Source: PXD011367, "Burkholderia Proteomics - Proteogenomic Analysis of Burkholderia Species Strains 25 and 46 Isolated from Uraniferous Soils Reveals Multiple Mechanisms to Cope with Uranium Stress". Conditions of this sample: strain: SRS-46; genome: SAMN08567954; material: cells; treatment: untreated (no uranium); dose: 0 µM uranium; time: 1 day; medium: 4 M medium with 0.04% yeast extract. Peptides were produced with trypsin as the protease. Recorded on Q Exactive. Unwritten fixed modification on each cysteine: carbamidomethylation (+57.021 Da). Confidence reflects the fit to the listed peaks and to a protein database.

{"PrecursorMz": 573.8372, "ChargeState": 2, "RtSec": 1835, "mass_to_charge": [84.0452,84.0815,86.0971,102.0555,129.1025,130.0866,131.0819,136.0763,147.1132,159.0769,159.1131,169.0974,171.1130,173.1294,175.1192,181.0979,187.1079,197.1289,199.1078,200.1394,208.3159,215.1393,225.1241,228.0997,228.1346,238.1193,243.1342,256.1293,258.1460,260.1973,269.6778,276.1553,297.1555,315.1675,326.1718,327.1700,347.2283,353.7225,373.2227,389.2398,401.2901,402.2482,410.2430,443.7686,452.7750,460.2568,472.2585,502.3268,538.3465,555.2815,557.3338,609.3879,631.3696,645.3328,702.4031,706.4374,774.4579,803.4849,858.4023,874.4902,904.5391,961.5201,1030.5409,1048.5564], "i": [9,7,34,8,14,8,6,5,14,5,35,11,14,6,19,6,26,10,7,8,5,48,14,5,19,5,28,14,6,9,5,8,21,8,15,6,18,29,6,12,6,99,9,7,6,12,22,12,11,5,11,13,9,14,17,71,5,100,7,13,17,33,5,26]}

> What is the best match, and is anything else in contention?
ELTPPAHLIR
P(correct): 99%

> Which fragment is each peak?
175.12 = y1; 401.29 = y3; 538.35 = y4; 609.39 = y5; 706.44 = y6; 353.72 = y6++; 803.48 = y7; 402.25 = y7++; 904.54 = y8; 452.78 = y8++; 243.13 = b2; 443.77 = y8-H2O++; 225.12 = b2-H2O; 326.17 = b3-H2O; 102.06 = a1; 215.14 = a2; 169.10 = PA internal; 171.11 = TP-CO internal; 181.10 = TP-H2O internal; 199.11 = TP internal; 84.05 = imm(E-H2O); 86.10 = imm(L/I)

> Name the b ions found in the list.
b2.

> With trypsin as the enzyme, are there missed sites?
None were missed.

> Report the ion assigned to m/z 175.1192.
m/z 175.1192 represents y1, namely the last residue (R), charge 1+.

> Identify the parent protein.
Phospho-2-dehydro-3-deoxyheptonate aldolase (DM43_2556, A0AA88Z5R1, Burkholderia cepacia), residues 16 to 25; it is shared, with other genes numbering 11.